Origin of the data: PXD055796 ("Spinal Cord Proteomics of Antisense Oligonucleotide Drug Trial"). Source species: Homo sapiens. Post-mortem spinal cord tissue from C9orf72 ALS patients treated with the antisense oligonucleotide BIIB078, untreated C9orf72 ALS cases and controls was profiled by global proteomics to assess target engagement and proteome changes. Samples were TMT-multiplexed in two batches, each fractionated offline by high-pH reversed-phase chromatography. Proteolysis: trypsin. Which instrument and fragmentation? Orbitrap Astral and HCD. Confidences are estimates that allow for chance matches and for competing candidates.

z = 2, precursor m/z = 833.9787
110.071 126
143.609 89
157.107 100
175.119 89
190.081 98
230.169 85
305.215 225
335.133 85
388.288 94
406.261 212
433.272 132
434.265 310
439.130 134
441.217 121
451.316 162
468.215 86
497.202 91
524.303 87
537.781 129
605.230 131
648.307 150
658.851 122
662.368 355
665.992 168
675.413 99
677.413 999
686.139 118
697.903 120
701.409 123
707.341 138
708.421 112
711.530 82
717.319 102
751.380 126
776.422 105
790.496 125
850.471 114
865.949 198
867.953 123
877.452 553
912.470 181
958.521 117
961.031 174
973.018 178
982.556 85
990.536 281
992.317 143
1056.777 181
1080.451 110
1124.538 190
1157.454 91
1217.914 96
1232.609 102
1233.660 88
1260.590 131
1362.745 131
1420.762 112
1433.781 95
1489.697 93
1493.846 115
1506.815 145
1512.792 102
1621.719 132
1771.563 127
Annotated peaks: 305.22 is intact tag, 406.26 is a1, 434.27 is b1, 451.32 is y1, 662.37 is b3, 677.41 is y3, 790.50 is y4, 877.45 is b5, 990.54 is b6
Peptide call: [TMTpro]-EVESQLPEK[TMTpro] (0.98)
Matched intensity: 33%
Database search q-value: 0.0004
From protein: SWI/SNF-related matrix-associated actin-dependent regulator of chromatin subfamily A member 2 (SMARCA2, P51531)
Protein positions: 953-961
Order not shown by the fragments: V2-E3, S4-Q5, P7-E8